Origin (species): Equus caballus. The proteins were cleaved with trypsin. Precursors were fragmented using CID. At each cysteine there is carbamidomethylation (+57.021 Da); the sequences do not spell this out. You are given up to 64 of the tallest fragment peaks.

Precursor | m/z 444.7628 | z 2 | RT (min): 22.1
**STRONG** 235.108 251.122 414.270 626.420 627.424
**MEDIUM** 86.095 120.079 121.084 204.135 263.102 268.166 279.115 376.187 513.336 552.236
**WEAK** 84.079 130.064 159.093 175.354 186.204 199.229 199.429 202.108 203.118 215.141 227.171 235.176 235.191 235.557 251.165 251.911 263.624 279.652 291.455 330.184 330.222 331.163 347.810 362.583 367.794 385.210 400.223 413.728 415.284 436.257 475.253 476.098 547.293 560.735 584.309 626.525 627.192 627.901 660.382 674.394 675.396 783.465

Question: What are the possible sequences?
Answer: DFLVPIGK
Confidence in the match: 0.90

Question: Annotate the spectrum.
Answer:
235.11	a2
414.27	y4
626.42	y6
263.10	b2
376.19	b3
120.08	imm(F)
513.34	y5
86.10	imm(L/I)
204.14	y2
268.17	int PIG
436.26	parent-NH3^2+
475.25	b4

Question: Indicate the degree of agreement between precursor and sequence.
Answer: theoretical_mz=444.7631; error=-0.7 ppm.

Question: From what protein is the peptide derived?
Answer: Pyruvate dehydrogenase E1 component subunit beta (PDHB, A0A9L0THY9), residues 218 to 225 (shared; other genes: 1).